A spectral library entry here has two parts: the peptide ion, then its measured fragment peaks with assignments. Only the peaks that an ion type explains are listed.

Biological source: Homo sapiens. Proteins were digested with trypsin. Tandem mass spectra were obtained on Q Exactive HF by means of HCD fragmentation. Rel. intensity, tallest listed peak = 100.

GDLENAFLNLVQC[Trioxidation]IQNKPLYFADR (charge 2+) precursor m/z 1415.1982
175.119; 24.0 y1
228.134; 5.3 internal LN
286.140; 3.8 b3
290.145; 7.1 y2
333.155; 4.4 internal NAF
361.183; 15.0 y3
508.251; 27.1 y4
512.194; 4.2 b5-17
583.236; 7.8 b6-17
600.265; 8.5 b6
671.315; 17.7 y5
730.303; 8.3 b7-17
747.329; 5.2 b7
784.398; 5.4 y6
843.391; 3.8 b8-17
860.416; 3.7 b8
864.429; 4.3 y7-17
881.451; 100.0 y7
957.428; 4.4 b9-17
1009.547; 31.4 y8
1070.516; 5.8 b10-17
1087.538; 6.7 b10
1106.565; 5.1 y9-17
1123.589; 28.9 y9
1169.592; 3.8 b11-17
1233.643; 6.8 y10-18
1234.623; 19.2 y10-17
1251.646; 63.8 y10
1364.731; 23.5 y11
1515.732; 7.8 y12
1626.762; 8.1 y13-17
P(correct): 90%

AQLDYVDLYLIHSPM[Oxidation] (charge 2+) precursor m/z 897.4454
166.050; 14.8 y1
183.076; 39.3 b2-17
200.103; 100.0 b2
225.098; 17.9 internal HS
229.118; 10.4 internal LD
251.102; 7.0 internal DY-28
251.149; 6.6 internal IH
263.106; 58.3 y2
277.154; 6.6 internal LY
279.097; 11.3 internal DY
313.186; 10.1 b3
338.181; 10.0 internal IHS
350.136; 21.6 y3
357.176; 7.5 internal QLD
364.233; 6.9 internal LIH
378.165; 12.2 internal DYV
392.181; 30.2 internal LDY
411.186; 6.8 b4-17
423.198; 7.3 y4-64
428.213; 8.8 b4
451.265; 8.4 internal LIHS
469.185; 17.0 y4-18
487.195; 32.3 y4
491.249; 7.1 internal LDYV
505.265; 18.3 internal DLYL
600.277; 7.8 y5
713.364; 7.4 y6
876.429; 7.7 y7
1104.547; 10.4 y9
P(correct): 99%